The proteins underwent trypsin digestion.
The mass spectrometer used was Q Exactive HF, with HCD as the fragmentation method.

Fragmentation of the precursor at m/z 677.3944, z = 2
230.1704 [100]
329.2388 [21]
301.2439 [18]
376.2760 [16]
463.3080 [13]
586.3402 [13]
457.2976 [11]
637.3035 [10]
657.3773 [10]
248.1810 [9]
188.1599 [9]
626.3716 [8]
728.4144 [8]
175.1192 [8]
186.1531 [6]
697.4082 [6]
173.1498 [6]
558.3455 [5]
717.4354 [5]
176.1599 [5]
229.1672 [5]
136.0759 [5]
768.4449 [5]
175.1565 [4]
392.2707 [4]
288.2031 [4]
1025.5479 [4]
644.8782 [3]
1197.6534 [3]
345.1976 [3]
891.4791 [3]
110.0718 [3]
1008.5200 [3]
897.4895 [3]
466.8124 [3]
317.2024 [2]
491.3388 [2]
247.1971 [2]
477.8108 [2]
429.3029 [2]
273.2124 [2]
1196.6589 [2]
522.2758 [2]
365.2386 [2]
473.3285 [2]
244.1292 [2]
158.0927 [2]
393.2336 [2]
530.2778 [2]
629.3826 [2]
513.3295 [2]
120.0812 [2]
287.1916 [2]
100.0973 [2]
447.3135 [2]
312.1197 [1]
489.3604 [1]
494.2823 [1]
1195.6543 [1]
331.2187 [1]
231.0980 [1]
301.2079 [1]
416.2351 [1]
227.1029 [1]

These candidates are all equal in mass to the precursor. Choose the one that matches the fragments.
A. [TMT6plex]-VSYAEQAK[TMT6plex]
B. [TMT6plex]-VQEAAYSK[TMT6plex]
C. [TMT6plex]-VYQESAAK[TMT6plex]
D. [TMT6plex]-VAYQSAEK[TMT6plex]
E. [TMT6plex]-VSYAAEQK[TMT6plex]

The answer is B, [TMT6plex]-VQEAAYSK[TMT6plex]. Counting the matched b and y ions gives 4 for A, 13 for B, 4 for C, 3 for D and 3 for E.

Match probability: 0.99
Peak annotations: 136.0759 imm Y, 230.1704 whole tag, 301.2439 a1, 329.2388 b1, 376.2760 y1, 429.3029 a2, 457.2976 b2, 463.3080 y2, 558.3455 a3, 586.3402 b3, 626.3716 y3, 629.3826 a4, 657.3773 b4, 697.4082 y4, 728.4144 b5, 768.4449 y5, 891.4791 b6, 897.4895 y6, 1008.5200 y7-NH3, 1025.5479 y7